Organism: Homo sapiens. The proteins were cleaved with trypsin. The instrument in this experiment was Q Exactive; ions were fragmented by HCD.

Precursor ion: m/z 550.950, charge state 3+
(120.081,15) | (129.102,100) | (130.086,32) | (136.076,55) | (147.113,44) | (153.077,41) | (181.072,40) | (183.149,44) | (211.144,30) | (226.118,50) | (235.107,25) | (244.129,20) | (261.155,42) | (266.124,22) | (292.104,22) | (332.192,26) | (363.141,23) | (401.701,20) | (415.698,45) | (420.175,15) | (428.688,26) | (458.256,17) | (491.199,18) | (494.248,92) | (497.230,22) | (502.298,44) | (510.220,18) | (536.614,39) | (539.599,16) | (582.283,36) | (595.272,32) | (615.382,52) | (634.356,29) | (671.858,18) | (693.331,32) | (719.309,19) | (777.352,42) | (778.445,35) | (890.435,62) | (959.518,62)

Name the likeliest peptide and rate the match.
* (+43.01)-HQAQIDHYLGLANK | probable, 90%

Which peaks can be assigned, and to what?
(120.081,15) unknown | (129.102,100) y1-H2O+ | (130.086,32) y1-NH3+ | (136.076,55) Y immonium | (147.113,44) y1+ | (153.077,41) a1+ | (181.072,40) b1+ | (183.149,44) unknown | (211.144,30) unknown | (226.118,50) unknown | (235.107,25) unknown | (244.129,20) y2-NH3+ | (261.155,42) y2+ | (266.124,22) unknown | (292.104,22) b2-NH3+ | (332.192,26) y3+ | (363.141,23) b3-NH3+ | (401.701,20) unknown | (415.698,45) unknown | (420.175,15) unknown | (428.688,26) b7-NH3++ | (458.256,17) y8++ | (491.199,18) b4-NH3+ | (494.248,92) unknown | (497.230,22) unknown | (502.298,44) y5+ | (510.220,18) b8-NH3++ | (536.614,39) unknown | (539.599,16) unknown | (582.283,36) unknown | (595.272,32) b10-NH3++ | (615.382,52) y6+ | (634.356,29) unknown | (671.858,18) y12++ | (693.331,32) unknown | (719.309,19) b6-NH3+ | (777.352,42) unknown | (778.445,35) y7+ | (890.435,62) unknown | (959.518,62) unknown

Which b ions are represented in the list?
b1.

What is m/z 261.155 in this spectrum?
The ion y2+ gives the peak at m/z 261.155; it corresponds to the last 2 residues (NK), charge 1+.